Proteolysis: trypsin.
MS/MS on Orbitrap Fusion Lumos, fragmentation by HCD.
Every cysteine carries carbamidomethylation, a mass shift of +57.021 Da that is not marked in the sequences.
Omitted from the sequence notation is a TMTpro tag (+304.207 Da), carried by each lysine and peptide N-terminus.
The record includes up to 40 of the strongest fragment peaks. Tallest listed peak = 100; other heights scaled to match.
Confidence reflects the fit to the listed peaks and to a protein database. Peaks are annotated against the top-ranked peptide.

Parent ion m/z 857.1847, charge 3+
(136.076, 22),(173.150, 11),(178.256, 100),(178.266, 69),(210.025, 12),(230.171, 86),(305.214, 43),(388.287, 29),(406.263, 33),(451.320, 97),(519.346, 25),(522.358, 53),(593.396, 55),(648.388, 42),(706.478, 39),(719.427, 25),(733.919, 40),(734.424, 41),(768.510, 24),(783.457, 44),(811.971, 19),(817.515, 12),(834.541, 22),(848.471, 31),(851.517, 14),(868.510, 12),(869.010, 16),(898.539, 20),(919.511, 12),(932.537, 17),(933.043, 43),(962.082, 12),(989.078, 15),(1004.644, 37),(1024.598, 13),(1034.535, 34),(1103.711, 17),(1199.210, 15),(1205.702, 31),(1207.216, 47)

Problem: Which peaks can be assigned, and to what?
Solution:
451.320 y1
522.358 y2
593.396 y3
706.478 y4
834.541 y5
1004.644 y7
1103.711 y8
768.510 y9²⁺
406.263 b1
519.346 b2
648.388 b3
719.427 b4
848.471 b5
919.511 b6
1034.535 b7
733.919 b8²⁺
783.457 b9²⁺
811.971 b10²⁺
868.510 b11²⁺
932.537 b12²⁺
989.078 b13²⁺
1024.598 b14²⁺
817.515 y5-NH3
851.517 p-NH3³⁺
305.214 tag ion
734.424 b8²⁺ iso1
869.010 b11²⁺ iso1

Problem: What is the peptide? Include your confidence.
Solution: TLEAEADKVGLQLAAK [very high, 99%]

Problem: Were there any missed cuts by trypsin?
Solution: Missed cleavages: 1; C-terminal to K8.